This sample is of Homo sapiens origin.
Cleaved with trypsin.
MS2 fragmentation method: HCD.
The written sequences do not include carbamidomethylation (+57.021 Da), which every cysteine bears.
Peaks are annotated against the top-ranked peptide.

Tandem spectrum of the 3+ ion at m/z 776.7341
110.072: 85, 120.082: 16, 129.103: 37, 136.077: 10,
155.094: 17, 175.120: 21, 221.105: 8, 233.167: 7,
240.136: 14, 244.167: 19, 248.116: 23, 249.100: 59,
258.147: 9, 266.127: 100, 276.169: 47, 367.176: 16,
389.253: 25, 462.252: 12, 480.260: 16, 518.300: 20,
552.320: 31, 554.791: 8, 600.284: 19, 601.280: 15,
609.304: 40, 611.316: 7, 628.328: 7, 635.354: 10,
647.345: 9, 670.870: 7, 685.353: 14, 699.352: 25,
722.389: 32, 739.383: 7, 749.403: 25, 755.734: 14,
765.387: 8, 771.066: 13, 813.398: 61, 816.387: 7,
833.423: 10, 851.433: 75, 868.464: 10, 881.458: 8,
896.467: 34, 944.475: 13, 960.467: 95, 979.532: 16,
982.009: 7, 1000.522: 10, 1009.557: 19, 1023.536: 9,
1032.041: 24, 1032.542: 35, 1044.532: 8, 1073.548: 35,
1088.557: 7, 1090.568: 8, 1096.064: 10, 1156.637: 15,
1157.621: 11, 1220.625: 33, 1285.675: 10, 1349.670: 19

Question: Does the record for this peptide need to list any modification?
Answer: Yes. Mods: oxidation on M14.

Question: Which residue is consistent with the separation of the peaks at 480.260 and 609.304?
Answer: Here the gap is 129.044, a match for glutamate (E) with its residue mass of 129.043.

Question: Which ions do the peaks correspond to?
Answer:
110.07 → imm(H)
120.08 → imm(F)
136.08 → imm(Y)
175.12 → y1
240.14 → EK-H2O internal
248.12 → b2-H2O
249.10 → b2-NH3
258.15 → EK internal
266.13 → b2
276.17 → y2
367.18 → b3
389.25 → y3
462.25 → b4-H2O
480.26 → b4
518.30 → KEFL internal
552.32 → y4
554.79 → b9^2
609.30 → b5
628.33 → b10^2
635.35 → y5-CH4SO
699.35 → y5
722.39 → b6
739.38 → y11^2
749.40 → b12-H2O^2
771.07 → precursor-NH3^3
813.40 → y6
833.42 → b7-H2O
851.43 → b7
896.47 → y7-CH4SO
960.47 → y7
979.53 → b8
1009.56 → y8-CH4SO
1023.54 → y16-NH3^2
1032.04 → y16^2
1032.54 → y16^2 isotope
1073.55 → y8
1090.57 → b9-H2O
1096.06 → y17^2
1220.63 → y9
1285.68 → y10-CH4SO
1349.67 → y10

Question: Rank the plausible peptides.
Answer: HQTLELEKEFLFNM(+15.99)YLTR (almost certain)

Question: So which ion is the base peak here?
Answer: That peak, m/z 266.127, is b2: the first 2 residues (HQ), charge 1+.